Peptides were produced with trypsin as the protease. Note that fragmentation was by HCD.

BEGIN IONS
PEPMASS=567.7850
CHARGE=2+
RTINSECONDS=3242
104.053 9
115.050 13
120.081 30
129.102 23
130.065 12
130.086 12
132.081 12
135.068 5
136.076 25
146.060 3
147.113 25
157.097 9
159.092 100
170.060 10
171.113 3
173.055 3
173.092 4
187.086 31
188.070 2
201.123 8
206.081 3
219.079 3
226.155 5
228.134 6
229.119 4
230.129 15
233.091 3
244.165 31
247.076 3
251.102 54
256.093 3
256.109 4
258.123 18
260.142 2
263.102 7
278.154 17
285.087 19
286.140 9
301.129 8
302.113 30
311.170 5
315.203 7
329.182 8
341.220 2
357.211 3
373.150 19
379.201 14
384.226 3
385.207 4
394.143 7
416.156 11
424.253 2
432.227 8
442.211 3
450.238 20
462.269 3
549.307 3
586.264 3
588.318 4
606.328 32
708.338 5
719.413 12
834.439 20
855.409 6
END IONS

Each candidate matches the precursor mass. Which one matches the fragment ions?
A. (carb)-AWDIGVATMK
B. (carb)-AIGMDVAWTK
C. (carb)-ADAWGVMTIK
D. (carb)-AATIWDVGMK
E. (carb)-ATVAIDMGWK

Answer: A ((carb)-AWDIGVATMK).

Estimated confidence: almost certain, 99%
Peak labels: 104.053 -> imm. M, 115.050 -> b1, 129.102 -> y1-18, 130.086 -> y1-17, 147.113 -> y1, 159.092 -> imm. W, 228.134 -> int. GVA, 260.142 -> y2-18, 278.154 -> y2, 286.140 -> int. DIG, 301.129 -> b2, 329.182 -> int. GVAT, 341.220 -> int. IGVA, 379.201 -> y3, 385.207 -> int. DIGV, 416.156 -> b3, 432.227 -> y4-18, 450.238 -> y4, 549.307 -> y5, 586.264 -> b5, 588.318 -> y6-18, 606.328 -> y6, 719.413 -> y7, 834.439 -> y8